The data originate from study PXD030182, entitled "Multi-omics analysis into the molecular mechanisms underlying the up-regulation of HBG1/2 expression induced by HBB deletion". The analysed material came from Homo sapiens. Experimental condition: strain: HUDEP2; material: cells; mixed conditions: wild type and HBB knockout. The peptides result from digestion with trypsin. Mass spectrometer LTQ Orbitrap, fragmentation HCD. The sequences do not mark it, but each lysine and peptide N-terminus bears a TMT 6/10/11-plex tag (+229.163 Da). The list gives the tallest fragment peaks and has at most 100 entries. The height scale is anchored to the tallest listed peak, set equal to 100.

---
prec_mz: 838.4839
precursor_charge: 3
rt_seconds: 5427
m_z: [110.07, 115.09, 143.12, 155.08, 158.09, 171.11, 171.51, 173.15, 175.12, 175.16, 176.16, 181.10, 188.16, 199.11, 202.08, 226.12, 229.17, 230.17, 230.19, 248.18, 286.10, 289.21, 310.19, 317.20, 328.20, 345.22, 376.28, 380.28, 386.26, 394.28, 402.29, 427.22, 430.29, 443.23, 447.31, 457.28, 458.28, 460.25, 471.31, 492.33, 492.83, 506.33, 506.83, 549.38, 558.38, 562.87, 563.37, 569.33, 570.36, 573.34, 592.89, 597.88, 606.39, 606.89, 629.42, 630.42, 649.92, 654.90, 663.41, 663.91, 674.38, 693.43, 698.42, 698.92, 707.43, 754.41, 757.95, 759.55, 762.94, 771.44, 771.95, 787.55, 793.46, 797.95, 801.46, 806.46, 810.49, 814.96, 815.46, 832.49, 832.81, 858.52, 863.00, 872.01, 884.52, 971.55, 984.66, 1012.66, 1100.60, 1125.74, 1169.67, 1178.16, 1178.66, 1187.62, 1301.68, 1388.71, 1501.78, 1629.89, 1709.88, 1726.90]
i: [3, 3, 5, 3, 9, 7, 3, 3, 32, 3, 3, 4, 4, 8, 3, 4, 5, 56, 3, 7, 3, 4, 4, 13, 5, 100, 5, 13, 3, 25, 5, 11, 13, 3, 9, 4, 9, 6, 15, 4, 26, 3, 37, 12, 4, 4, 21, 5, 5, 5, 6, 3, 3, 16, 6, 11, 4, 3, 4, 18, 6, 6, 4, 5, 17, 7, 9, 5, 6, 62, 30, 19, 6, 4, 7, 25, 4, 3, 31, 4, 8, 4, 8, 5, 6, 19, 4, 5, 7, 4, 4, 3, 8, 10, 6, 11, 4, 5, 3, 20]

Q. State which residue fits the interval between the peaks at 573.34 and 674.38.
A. Measured gap 101.04 versus residue mass 101.05: a match to threonine (T).

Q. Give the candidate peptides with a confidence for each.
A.
- SLKPGALSNSESIPTIDGLR: near certain

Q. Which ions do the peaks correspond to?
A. 143.12 = int(GL-CO); 155.08 = int(PG); 158.09 = y1-NH3; 171.11 = int(GL); 175.12 = y1; 181.10 = int(PT-H2O); 199.11 = int(PT); 202.08 = int(SN); 226.12 = int(PGA); 230.17 = cleaved tag; 289.21 = a1; 317.20 = b1; 328.20 = y3-NH3; 345.22 = y3; 394.28 = b3²⁺; 402.29 = a2; 427.22 = int(ESIP); 430.29 = b2; 443.23 = y4-NH3; 460.25 = y4; 471.31 = b5²⁺; 506.83 = b6²⁺; 563.37 = b7²⁺; 573.34 = y5; 597.88 = b8-H2O²⁺; 606.89 = b8²⁺; 654.90 = b9-H2O²⁺; 663.91 = b9²⁺; 674.38 = y6; 698.42 = b10-H2O²⁺; 698.92 = b10-H2O²⁺ 13C; 707.43 = b10²⁺; 754.41 = y7-NH3; 759.55 = a3; 762.94 = b11-H2O²⁺; 771.44 = y7; 771.95 = b11²⁺; 787.55 = b3; 806.46 = b12-H2O²⁺; 815.46 = b12²⁺; 832.49 = precursor-H2O³⁺; 832.81 = precursor-NH3³⁺; 863.00 = b13-H2O²⁺; 872.01 = b13²⁺; 884.52 = y8; 971.55 = y9; 984.66 = a6; 1012.66 = b6; 1100.60 = y10; 1125.74 = b7; 1187.62 = y11; 1301.68 = y12; 1388.71 = y13; 1501.78 = y14; 1709.88 = y17-NH3; 1726.90 = y17